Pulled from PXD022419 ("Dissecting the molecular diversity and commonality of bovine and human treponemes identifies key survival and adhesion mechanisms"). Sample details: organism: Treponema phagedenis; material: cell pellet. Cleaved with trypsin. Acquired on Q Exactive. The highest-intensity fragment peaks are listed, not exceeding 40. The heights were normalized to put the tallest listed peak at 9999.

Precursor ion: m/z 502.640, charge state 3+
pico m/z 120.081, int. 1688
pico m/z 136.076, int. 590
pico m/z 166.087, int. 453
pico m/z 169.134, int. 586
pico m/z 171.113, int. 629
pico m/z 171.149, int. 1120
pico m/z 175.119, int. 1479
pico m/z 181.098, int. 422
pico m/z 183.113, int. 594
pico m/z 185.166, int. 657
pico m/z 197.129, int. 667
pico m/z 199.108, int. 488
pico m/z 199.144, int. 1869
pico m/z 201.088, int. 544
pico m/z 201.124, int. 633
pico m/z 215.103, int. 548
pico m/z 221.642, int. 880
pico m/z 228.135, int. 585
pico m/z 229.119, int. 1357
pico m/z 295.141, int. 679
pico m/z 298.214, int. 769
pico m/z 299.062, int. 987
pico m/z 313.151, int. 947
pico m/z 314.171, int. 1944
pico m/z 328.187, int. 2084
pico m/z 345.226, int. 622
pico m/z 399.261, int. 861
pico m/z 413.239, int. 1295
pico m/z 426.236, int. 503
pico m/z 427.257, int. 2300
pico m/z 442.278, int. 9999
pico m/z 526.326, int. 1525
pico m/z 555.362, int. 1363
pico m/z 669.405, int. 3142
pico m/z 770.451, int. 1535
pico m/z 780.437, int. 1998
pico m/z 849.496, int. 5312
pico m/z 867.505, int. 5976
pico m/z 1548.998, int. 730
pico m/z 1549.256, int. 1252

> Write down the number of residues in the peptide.
14 residues.

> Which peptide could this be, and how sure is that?
LDVVVIPTNLPVAR [0.99]

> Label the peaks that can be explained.
169.13,internal PV-CO
171.11,internal VA
171.15,internal VV-CO
175.12,y1
181.10,internal PT-H2O
197.13,internal PV
199.11,internal PT
199.14,internal VV
201.12,a2
215.10,internal DV
221.64,y4^2
228.14,internal NL
229.12,b2
295.14,internal PTN-H2O
298.21,internal VVV
313.15,internal PTN
314.17,internal DVV
328.19,b3
345.23,y3
399.26,a4
413.24,internal DVVV
426.24,internal IPTN
427.26,b4
442.28,y4
526.33,b5
555.36,y5
669.41,y6
770.45,y7
849.50,y8-H2O
867.51,y8

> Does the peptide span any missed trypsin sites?
No.